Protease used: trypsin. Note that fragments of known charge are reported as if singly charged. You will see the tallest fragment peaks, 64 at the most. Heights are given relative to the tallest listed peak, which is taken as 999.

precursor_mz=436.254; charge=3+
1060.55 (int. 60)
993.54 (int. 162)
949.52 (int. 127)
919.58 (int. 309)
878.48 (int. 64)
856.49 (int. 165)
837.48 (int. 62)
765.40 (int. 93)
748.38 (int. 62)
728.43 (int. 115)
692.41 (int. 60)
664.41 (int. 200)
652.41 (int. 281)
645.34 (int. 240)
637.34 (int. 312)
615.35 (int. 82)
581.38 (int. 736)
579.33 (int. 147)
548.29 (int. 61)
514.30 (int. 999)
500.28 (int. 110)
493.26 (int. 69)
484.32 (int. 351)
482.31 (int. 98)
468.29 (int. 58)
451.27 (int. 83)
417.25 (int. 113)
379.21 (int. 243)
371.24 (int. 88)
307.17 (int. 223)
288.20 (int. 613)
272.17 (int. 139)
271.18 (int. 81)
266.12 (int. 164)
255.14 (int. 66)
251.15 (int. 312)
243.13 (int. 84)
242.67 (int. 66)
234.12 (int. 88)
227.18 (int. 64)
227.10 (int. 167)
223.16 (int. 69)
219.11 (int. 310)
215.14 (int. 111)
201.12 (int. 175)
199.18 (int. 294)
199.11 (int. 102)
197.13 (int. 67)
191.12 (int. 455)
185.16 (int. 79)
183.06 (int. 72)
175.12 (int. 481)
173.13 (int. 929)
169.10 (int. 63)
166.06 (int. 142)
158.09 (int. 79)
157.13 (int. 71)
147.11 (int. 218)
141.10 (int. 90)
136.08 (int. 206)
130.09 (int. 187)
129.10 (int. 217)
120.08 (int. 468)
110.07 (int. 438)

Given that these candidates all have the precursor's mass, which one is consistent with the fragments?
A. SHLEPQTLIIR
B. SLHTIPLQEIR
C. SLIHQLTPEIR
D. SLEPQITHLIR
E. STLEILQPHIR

Choice C (SLIHQLTPEIR). For the b and y ions, the match counts are 2 for A, 4 for B, 12 for C, 3 for D and 2 for E.

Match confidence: confident
Peak labels:
| m/z | ion |
|---|---|
| 110.07 | imm(H) |
| 158.09 | y1-NH3 |
| 173.13 | a2 |
| 175.12 | y1 |
| 201.12 | b2 |
| 271.18 | y2-NH3 |
| 288.20 | y2 |
| 379.21 | int(IHQ) |
| 417.25 | y3 |
| 451.27 | b4 |
| 514.30 | y4 |
| 579.33 | b5 |
| 615.35 | y5 |
| 664.41 | a6 |
| 692.41 | b6 |
| 728.43 | y6 |
| 856.49 | y7 |
| 993.54 | y8 |